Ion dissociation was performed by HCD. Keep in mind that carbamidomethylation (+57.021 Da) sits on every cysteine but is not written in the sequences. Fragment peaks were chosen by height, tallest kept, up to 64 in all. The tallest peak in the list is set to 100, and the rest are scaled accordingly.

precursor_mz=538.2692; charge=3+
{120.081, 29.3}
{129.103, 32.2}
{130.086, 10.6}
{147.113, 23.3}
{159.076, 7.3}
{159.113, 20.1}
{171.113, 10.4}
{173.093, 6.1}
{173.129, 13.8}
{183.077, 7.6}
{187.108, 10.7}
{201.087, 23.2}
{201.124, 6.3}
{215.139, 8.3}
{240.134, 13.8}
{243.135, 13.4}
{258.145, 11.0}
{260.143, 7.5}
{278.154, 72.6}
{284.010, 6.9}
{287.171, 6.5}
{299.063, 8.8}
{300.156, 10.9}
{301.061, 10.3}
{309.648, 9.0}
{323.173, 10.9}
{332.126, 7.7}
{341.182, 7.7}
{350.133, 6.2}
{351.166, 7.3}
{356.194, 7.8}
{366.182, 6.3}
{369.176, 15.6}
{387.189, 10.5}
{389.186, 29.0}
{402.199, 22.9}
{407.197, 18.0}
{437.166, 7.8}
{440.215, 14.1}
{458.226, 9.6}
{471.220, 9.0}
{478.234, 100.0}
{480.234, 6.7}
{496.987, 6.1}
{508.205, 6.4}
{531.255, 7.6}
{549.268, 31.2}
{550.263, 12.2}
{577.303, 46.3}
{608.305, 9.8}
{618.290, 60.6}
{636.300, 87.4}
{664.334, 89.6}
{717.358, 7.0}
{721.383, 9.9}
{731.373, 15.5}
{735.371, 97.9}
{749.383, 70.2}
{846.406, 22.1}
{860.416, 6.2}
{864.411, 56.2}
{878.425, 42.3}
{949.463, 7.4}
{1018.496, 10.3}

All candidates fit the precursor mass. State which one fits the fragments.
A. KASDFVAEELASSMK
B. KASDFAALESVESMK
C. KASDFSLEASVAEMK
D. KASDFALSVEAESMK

The answer is C. The counts of b and y ions that match are 5 for A, 5 for B, 15 for C and 5 for D.

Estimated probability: 99%
Interpreted peaks:
120.08 immonium F
129.10 y1-H2O
130.09 y1-NH3
147.11 y1
159.08 int(AS)
159.11 int(SV-CO)
171.11 int(VA)
173.09 int(EA-CO)
173.13 int(SL-CO)
183.08 int(EA-H2O)
187.11 int(SV)
201.09 int(EA)
201.12 int(SL)
215.14 int(LE-CO)
240.13 int(ASV-H2O)
243.14 int(LE)
258.15 int(ASV)
260.14 y2-H2O
278.15 y2
287.17 b3
300.16 int(VAE)
309.65 b6-H2O++
332.13 int(AEM)
350.13 int(SDF)
387.19 int(EASV)
389.19 y3-H2O
402.20 b4
407.20 y3
437.17 int(SDFS)
478.23 y4
531.26 b5-H2O
549.27 b5
577.30 y5
608.31 a6
618.29 b6-H2O
636.30 b6
664.33 y6
717.36 y7-H2O
731.37 b7-H2O
735.37 y7
749.38 b7
846.41 y8-H2O
860.42 b8-H2O
864.41 y8
878.43 b8
949.46 b9